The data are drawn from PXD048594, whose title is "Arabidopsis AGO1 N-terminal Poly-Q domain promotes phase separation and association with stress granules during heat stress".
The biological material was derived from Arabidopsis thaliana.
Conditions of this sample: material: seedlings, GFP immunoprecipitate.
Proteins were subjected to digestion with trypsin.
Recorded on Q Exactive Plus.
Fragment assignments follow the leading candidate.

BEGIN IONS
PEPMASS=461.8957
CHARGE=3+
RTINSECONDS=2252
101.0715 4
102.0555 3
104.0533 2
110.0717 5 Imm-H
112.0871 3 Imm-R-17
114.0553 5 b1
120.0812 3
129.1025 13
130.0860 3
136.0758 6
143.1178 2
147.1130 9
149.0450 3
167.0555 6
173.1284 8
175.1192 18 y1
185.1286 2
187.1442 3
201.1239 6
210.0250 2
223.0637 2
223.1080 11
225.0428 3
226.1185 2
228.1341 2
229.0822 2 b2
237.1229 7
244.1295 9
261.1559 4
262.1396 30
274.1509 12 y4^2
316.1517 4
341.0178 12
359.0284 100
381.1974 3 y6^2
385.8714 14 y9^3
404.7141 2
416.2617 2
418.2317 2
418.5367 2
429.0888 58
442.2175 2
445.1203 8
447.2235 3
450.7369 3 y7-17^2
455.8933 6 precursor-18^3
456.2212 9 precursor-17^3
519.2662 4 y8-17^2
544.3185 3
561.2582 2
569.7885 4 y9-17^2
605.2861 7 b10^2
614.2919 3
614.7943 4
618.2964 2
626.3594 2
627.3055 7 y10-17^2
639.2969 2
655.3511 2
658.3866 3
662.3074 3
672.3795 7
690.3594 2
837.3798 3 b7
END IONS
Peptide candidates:
* [+42.0106]-ADTHRVDRTDR (prob. 0.98)
Molecular formula: C54H90N22O21
Monoisotopic mass: 1382.6651 Da
Precursor mass error: +0.1 ppm
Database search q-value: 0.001
Source protein: Oleosin 21.2 kDa (At5g40420, Q39165)
Stretches of unproven order: T3-R5, V6-D7, R8-D10